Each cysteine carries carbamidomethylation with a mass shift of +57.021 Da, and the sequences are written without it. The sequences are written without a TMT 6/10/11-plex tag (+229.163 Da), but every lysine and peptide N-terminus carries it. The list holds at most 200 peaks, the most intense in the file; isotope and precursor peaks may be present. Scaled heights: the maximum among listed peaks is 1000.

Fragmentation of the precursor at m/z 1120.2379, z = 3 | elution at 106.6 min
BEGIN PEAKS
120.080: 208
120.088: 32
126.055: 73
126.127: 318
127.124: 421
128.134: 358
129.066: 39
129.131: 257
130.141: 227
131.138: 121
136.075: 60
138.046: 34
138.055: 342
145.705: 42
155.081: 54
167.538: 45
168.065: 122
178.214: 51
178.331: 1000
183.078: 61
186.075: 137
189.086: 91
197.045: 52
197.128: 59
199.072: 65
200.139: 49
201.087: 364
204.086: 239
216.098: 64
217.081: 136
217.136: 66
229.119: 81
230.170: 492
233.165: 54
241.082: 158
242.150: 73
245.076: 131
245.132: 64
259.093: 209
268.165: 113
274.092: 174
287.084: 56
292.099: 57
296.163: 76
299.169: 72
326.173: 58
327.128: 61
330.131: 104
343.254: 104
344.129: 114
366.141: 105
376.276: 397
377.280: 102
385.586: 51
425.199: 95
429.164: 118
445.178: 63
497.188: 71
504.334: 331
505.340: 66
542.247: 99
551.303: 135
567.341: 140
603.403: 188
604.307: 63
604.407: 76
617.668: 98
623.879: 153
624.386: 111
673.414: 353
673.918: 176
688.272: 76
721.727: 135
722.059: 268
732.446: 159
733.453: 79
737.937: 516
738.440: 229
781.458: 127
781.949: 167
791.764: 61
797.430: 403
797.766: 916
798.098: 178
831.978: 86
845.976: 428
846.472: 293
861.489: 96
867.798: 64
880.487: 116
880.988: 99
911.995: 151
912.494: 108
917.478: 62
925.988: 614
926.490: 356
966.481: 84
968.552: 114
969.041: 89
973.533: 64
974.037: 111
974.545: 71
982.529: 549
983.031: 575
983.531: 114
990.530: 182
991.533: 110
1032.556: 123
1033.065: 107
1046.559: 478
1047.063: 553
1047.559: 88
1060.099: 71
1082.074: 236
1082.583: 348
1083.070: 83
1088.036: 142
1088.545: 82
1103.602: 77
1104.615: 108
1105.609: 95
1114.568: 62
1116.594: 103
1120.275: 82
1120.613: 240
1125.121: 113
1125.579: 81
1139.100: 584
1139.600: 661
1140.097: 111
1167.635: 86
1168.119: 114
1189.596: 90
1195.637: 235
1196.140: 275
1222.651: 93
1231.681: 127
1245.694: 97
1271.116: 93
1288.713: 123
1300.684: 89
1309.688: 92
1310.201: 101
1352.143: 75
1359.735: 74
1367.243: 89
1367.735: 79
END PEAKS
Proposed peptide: YGTPQKLVESECLQANLVEMLFSED
Posterior probability: 0.99
Alternatives: nothing close
Modified residues: only the fixed ones | Calculated mass: 3357.6878 Da | Bonds covered: 15 of 24 | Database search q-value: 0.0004 | From protein: Thioredoxin domain-containing protein 17 (TXNDC17, Q9BRA2) | Stretches of unproven order: Y1-T3, P4-K6, V18-E19, M20-L21, F22-D25
Fragment matches: 1139.600 -> b16++ M+1, 925.988 -> b12++, 1139.100 -> b16++, 983.031 -> b13++ M+1, 1047.063 -> b14++ M+1, 982.529 -> b13++, 737.937 -> b9++, 230.170 -> tag ion, 1046.559 -> b14++, 845.976 -> b11++, 127.124 -> reporter, 128.134 -> reporter, 926.490 -> b12++ M+1, 673.414 -> b8++, 1082.583 -> b15++ M+1, 126.127 -> reporter, 846.472 -> b11++ M+1, 1196.140 -> b17++ M+1, 129.131 -> reporter, 1082.074 -> b15++, 1195.637 -> b17++, 738.440 -> b9++ M+1, 130.141 -> reporter, 120.080 -> imm(F), 673.918 -> b8++ M+1, 623.879 -> b7++, 567.341 -> b6++, 551.303 -> b3, 245.076 -> y2-H2O, 781.458 -> b10++, 131.138 -> reporter, 983.531 -> b13++ M+2, 1140.097 -> b16++ M+2, 974.037 -> b13-H2O++ M+1, 1310.201 -> b19++ M+1, 1309.688 -> b19++, 1300.684 -> b19-H2O++, 1047.559 -> b14++ M+2, 299.169 -> internal ANL, 497.188 -> y4, 974.545 -> b13-H2O++ M+2, 973.533 -> b13-H2O++, 1114.568 -> precursor-NH3+++, 917.478 -> b12-NH3++, 136.075 -> imm(Y)

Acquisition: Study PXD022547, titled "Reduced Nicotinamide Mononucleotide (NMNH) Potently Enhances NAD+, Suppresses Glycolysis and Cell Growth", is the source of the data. This sample is of Homo sapiens origin. Conditions of this sample: material: cultured cells. Proteolysis: trypsin. Peptides were fragmented with HCD and the spectra were recorded on Orbitrap Fusion Lumos.